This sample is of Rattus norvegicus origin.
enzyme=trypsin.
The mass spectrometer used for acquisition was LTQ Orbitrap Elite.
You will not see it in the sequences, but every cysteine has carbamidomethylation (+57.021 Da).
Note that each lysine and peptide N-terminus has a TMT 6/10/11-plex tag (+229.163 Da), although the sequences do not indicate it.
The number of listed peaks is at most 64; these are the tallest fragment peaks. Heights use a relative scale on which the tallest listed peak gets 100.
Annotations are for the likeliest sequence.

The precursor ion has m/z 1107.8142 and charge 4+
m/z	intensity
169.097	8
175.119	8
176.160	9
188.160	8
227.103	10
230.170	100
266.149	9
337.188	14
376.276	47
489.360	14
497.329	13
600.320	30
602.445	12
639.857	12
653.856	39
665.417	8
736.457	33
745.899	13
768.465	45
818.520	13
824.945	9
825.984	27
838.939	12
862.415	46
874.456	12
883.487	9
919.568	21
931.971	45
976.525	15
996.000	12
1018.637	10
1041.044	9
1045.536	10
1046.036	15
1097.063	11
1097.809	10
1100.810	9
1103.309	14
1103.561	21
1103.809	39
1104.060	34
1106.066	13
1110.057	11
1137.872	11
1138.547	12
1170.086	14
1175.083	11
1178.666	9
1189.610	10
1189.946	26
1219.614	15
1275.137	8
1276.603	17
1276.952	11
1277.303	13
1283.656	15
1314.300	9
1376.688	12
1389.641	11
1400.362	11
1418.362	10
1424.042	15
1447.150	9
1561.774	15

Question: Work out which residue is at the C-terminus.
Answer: That is lysine (K).

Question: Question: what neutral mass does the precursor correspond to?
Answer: In daltons, 4427.228, from (m/z − 1.00728) × 4.

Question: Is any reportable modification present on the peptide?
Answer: Nope.

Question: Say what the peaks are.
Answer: tag ion (230.170), y1+ (376.276), y2+ (489.360), b4+ (600.320), y3+ (602.445), b8++ (653.856), b10++ (745.899), y9++ (768.465), y5+ (818.520), y10++ (825.984), b11++ (838.939), b6+ (862.415), b12++ (874.456), y11++ (883.487), y6+ (919.568), b13++ (931.971), y13++ (976.525), b14++ (996.000), y7+ (1018.637), y14++ (1041.044), b15++ (1045.536), b15++ iso1 (1046.036), y15-NH3++ (1097.063), parent-H2O++++ (1103.309), parent-NH3++++ (1103.561), parent-NH3++++ iso1 (1103.809), parent-NH3++++ iso2 (1104.060), b16++ (1110.057), y16++ (1170.086), y8+ (1178.666), y25+++ (1189.610), y25+++ iso1 (1189.946), y17++ (1219.614), y18-NH3++ (1275.137), y18++ (1283.656), y20++ (1376.688), b21++ (1389.641), b22++ (1447.150), y23++ (1561.774)

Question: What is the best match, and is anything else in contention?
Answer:
1. PTGDFDSKPSWADQVEEEGEDDKCVTSELLK | firm, 99%

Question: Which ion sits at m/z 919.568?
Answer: That's y6+ at m/z 919.568, in other words the last 6 residues (TSELLK), charge 1+.

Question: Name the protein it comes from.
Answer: Eukaryotic translation initiation factor 3 subunit G (Eif3g, Q5RK09), residues 2 to 32.

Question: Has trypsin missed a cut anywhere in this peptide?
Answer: It contains 1, located after K23.